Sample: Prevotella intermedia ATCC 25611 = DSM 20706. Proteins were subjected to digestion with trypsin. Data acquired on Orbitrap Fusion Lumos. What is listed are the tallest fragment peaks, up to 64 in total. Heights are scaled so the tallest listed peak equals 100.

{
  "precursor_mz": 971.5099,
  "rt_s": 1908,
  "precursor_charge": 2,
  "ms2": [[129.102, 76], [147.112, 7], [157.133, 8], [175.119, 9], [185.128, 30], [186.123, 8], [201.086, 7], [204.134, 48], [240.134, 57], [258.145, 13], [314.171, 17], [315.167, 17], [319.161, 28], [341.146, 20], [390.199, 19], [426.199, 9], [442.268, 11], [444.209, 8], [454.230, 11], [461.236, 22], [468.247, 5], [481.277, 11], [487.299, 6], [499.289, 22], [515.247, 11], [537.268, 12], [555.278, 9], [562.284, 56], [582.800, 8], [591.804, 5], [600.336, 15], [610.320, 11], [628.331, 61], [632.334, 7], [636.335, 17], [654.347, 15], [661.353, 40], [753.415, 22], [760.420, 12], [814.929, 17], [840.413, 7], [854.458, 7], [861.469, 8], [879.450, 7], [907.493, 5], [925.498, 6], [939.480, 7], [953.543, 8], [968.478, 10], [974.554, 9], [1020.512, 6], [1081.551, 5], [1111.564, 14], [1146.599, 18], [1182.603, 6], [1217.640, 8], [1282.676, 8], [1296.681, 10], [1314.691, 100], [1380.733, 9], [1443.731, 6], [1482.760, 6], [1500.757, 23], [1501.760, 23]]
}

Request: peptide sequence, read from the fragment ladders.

A precursor at m/z 971.5099 with charge 2+ means a neutral mass of 1941.005 Da.

y ions read from the C-terminal end; the starting point is water plus a proton (19.018):
y1 147.112: +128.094 = K
y2 204.134: +57.022 = G
y3 319.161: +115.027 = D
y4 390.199: +71.038 = A
y5 461.236: +71.037 = A
y6 562.284: +101.048 = T
y7 661.353: +99.069 = V
y8 760.420: +99.067 = V
y9 861.469: +101.049 = T
y10 974.554: +113.085 = L/I
y12 1146.599: +172.045 = possibly D + G (order not shown)
y13 1217.640: +71.041 = A
y14 1314.691: +97.051 = P
y15 1443.731: +129.040 = tentatively E
y16 1500.757: +57.026 = G
Delta (MH+ - last y): 441.26 = an unresolved gap

b ladder, starting at 1.007 for a proton, read from the N-terminus:
b2 185.128: +184.121 = possibly A + L/I (order not shown)
b3 314.171: +129.043 = E
b4 442.268: +128.097 = K
b5 499.289: +57.021 = G
b6 628.331: +129.042 = tentatively E
b? 968.478: +340.147 = an unresolved gap
b? 1081.551: +113.073 = L/I
b? 1182.603: +101.052 = T
b? 1380.733: +198.130 = tentatively V + V

Combined: <184.121>EKG<129.042>PA<172.045>LTVVTAADGK. These steps give only the mass of each gap. L = Leu or Ile.

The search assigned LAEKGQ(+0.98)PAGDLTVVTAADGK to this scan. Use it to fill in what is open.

LA accounts for the 184.121 gap (calc. 184.121).
Q(+0.98) accounts for the 129.042 gap (calc. 129.043).
GD accounts for the 172.045 gap (calc. 172.048).
The peptide's calculated mass is 1941.005 Da.

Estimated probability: 99%
Peak annotations: y1 (147.112), y2 (204.134), y3 (319.161), y4 (390.199), y5 (461.236), y6 (562.284), y7 (661.353), y8 (760.420), y9 (861.469), y10 (974.554), y12 (1146.599), y13 (1217.640), y14 (1314.691), y15 (1443.731), y16 (1500.757), y17^2+ (814.929), y18^2+ (879.450), b2 (185.128), b3 (314.171), b4 (442.268), b5 (499.289), b6 (628.331), b10 (968.478), b11 (1081.551), b12 (1182.603), b12^2+ (591.804), b14 (1380.733), y1-H2O (129.102), y2-H2O (186.123), y5-NH3 (444.209), y14-H2O (1296.681), b5-H2O (481.277), b6-H2O (610.320), b12-H2O^2+ (582.800), b13-H2O^2+ (632.334), a2 (157.133), a6 (600.336), int(AE) (201.086), int(EK-H2O) (240.134), int(EK) (258.145), int(EKG) (315.167), int(PAGD) (341.146), int(PAGDL) (454.230), int(PAGDLT) (555.278), y16 iso1 (1501.760)